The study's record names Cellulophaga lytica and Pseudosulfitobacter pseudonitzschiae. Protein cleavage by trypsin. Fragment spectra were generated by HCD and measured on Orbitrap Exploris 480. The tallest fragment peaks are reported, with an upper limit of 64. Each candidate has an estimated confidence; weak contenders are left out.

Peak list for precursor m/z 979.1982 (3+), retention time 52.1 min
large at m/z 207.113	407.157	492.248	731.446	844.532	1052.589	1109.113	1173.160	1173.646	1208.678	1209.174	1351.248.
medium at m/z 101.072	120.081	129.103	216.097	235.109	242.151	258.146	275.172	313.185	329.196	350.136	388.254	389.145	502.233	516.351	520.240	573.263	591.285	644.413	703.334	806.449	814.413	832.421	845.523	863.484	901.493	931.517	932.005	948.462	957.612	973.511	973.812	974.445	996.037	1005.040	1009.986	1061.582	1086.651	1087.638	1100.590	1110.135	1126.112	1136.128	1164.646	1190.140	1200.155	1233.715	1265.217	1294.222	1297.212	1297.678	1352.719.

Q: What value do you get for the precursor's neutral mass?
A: 2934.573 Da = 3 × (m/z − 1.00728).

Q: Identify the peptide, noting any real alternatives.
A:
1. SFDGIAQILEEKEELFELLSQKIQK [99%]

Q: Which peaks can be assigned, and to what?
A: 101.072 is imm Q | 120.081 is imm F | 129.103 is y1-18 | 207.113 is a2 | 216.097 is int SQ | 235.109 is b2 | 242.151 is int QI | 258.146 is y2-17 | 275.172 is y2 | 313.185 is int IAQ | 350.136 is b3 | 388.254 is y3 | 389.145 is b4-18 | 407.157 is b4 | 492.248 is a5 | 502.233 is b5-18 | 516.351 is y4 | 520.240 is b5 | 573.263 is b6-18 | 591.285 is b6 | 644.413 is y5 | 731.446 is y6 | 814.413 is b8-18 | 832.421 is b8 | 844.532 is y7 | 931.517 is y15^2+ | 957.612 is y8 | 973.511 is prec-17^3+ | 996.037 is y16^2+ | 1052.589 is y17^2+ | 1086.651 is y9 | 1100.590 is y18-17^2+ | 1109.113 is y18^2+ | 1164.646 is y19-17^2+ | 1173.160 is y19^2+ | 1200.155 is y20-17^2+ | 1208.678 is y20^2+ | 1209.174 is y20^2+ isotope | 1233.715 is y10 | 1265.217 is y21^2+ | 1351.248 is y23^2+